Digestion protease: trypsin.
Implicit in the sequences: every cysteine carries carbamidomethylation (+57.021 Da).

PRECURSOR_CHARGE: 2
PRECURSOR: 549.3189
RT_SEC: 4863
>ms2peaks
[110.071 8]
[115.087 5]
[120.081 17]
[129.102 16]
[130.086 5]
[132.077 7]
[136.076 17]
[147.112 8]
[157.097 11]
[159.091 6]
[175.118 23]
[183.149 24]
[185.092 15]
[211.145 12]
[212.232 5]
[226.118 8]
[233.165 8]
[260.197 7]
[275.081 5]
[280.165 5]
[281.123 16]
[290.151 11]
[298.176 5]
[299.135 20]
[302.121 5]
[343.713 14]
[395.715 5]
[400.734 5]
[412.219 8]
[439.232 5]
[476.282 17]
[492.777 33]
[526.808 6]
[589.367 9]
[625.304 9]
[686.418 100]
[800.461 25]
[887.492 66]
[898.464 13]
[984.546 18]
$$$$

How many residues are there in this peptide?
It has 10 residues.

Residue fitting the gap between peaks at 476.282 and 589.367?
The match is leucine or isoleucine (L/I): gap 113.085, residue mass 113.084.

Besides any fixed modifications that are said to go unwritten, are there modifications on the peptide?
None to report.

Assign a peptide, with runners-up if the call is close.
LPSNPISTLR (confident, 99%)

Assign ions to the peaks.
| m/z | ion |
|---|---|
| 157.097 | internal PS-CO |
| 175.118 | y1 |
| 183.149 | a2 |
| 185.092 | internal PS |
| 211.145 | b2 |
| 280.165 | b3-H2O |
| 281.123 | internal PSN-H2O |
| 298.176 | b3 |
| 299.135 | internal PSN |
| 343.713 | y6 2+ |
| 400.734 | y7 2+ |
| 412.219 | b4 |
| 476.282 | y4 |
| 492.777 | y9 2+ |
| 589.367 | y5 |
| 686.418 | y6 |
| 800.461 | y7 |
| 887.492 | y8 |
| 984.546 | y9 |

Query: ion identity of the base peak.
Identity of m/z 686.418: y6 - the last 6 residues (PISTLR), charge 1+.